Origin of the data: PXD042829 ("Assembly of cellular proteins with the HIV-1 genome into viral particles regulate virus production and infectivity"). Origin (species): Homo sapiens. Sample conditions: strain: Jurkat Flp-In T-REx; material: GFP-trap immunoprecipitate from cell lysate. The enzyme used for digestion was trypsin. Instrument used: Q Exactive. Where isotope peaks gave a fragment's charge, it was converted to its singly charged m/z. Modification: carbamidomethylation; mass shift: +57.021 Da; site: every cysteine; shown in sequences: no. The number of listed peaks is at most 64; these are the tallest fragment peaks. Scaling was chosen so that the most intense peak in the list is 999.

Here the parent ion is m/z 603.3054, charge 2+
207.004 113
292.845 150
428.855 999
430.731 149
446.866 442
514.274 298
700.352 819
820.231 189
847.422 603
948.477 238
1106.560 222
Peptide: VSATFWQNPR, 90%
Molecular formula: C55H80N16O15 | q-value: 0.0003 | Measured neutral mass: 1204.596 Da | Order not fixed by the main ion series: V1-A3, Q7-R10
Peak identities:
514.274  y4
700.352  y5
847.422  y6
948.477  y7